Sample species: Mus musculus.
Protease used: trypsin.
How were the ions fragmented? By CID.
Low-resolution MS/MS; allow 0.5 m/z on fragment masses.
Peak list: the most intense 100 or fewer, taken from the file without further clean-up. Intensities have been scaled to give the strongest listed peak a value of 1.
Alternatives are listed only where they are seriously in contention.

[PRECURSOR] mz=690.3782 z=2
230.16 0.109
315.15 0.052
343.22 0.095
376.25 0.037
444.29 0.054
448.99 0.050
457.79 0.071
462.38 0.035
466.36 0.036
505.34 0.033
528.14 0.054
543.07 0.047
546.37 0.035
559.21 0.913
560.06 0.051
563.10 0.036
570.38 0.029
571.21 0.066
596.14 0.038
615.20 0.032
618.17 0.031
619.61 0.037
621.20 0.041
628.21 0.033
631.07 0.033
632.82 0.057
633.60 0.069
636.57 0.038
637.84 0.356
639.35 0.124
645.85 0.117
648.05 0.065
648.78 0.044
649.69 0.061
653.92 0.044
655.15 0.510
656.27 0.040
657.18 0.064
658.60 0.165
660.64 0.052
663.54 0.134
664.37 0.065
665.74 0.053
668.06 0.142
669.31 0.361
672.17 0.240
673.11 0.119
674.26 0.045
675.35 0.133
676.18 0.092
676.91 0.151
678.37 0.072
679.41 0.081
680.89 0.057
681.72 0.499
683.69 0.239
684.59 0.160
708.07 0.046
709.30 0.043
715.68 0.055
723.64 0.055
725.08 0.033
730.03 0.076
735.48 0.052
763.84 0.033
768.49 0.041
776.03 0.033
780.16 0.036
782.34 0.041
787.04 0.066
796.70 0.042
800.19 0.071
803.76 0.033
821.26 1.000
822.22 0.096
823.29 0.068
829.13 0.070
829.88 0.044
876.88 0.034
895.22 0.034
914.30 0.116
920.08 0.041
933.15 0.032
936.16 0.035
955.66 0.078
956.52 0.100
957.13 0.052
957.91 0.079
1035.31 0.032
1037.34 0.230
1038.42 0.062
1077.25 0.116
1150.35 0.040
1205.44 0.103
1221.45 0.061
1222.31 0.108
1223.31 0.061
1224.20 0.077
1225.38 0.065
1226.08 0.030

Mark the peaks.
  821.26 y6
  1037.34 y8 +TD
  343.22 b1 +[TMT6plex]-I
  559.21 b3 +TD
  672.17 b4 +L
  914.30 b6 +QN
  1205.44 b8 +YQ
  563.10 y4-NH3
  782.34 b5-H2O
  315.15 a1
  560.06 b3 isotope
  673.11 b4 isotope
  822.22 y6 isotope
  1038.42 y8 isotope

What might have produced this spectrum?
[TMT6plex]-ITDLQNYQR [almost certain]

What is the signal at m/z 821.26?
The ion at m/z 821.26 is y6, corresponding to the last 6 residues (LQNYQR), charge 1+.

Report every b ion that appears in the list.
b1, b3, b4, b6 and b8.

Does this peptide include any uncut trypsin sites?
None present.

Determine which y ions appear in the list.
y6 and y8.